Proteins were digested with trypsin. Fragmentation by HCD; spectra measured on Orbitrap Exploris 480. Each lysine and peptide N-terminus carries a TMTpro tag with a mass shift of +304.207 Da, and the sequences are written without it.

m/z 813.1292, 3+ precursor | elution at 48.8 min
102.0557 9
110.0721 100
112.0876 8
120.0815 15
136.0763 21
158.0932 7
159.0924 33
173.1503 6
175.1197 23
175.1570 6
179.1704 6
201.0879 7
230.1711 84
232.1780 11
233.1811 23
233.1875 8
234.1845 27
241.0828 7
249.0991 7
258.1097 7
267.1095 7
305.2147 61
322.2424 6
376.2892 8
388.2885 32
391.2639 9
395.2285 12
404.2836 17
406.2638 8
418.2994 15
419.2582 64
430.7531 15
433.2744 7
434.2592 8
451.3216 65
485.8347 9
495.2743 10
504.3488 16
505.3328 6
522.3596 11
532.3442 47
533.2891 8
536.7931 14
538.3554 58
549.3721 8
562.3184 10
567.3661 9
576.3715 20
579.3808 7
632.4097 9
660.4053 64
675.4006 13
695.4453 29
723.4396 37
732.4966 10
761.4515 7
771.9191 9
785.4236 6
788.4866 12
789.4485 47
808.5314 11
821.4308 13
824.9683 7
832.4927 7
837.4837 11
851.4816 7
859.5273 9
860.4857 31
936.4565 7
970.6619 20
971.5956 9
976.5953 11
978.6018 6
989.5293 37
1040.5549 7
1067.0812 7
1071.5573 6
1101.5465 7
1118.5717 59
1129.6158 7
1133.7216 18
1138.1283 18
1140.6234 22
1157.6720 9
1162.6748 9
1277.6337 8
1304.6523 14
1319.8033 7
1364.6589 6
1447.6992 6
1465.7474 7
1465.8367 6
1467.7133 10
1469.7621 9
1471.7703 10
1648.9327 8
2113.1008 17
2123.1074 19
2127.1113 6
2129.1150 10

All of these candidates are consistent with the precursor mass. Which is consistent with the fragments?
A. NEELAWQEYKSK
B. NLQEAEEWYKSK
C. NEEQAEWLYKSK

B: NLQEAEEWYKSK. Matched b and y ions: 9 for A, 18 for B and 9 for C.

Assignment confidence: secure
Interpreted peaks:
mz,ion
102.0557,imm(E)
136.0763,imm(Y)
159.0924,imm(W)
305.2147,tag ion
391.2639,a1
419.2582,b1
451.3216,y1
485.8347,y3^2+
504.3488,a2
532.3442,b2
538.3554,y2
567.3661,y4^2+
632.4097,a3
660.4053,b3
761.4515,a4
789.4485,b4
824.9683,y8^2+
832.4927,a5
860.4857,b5
970.6619,y3
989.5293,b6
1101.5465,b7-NH3
1118.5717,b7
1133.7216,y4
1304.6523,b8
1319.8033,y5
1467.7133,b9
1648.9327,y8
Apparently also in the isolation window: QELIAWEK (2+, m/z 812.98): b2 562.3184, b3 675.4006, b4 788.4866, y4 837.4837, b5 859.5273